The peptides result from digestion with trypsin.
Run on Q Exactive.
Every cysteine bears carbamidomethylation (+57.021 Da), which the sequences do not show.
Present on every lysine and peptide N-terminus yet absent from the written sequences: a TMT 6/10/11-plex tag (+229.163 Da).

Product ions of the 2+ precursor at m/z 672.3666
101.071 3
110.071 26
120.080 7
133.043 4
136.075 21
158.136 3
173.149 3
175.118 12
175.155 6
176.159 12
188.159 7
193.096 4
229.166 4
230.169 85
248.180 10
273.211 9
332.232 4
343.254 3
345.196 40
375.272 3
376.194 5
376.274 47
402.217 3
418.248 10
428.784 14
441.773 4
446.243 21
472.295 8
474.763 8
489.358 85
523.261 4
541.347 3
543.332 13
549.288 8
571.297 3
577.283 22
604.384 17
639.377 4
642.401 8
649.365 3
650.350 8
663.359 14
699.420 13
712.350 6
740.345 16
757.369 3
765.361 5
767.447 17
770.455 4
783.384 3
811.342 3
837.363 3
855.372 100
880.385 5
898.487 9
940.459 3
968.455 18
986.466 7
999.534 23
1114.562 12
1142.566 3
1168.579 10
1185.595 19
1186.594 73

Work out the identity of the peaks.
376.274 y1 +K
489.358 y2 +I
604.384 y3 +D
767.447 y4 +Y
898.487 y5 +M
999.534 y6 +T
345.196 b1 +D
446.243 b2 +T
577.283 b3 +M
740.345 b4 +Y
855.372 b5 +D
968.455 b6 +I
837.363 b5-H2O
418.248 a2
549.288 a3
712.350 a4
940.459 a6
663.359 prec-H2O^2+
136.075 immonium Y
230.169 tag ion

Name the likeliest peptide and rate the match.
1) DTMYDIK [almost certain]

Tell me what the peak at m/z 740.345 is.
The peak at m/z 740.345 is assigned to b4, which represents the first 4 residues (DTMY), charge 1+.

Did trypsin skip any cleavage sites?
None.

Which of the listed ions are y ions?
y1, y2, y3, y4, y5 and y6.

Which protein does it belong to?
Uncharacterized protein (NEMVEDRAFT_v1g241557, A7RYG4), residues 571 to 577.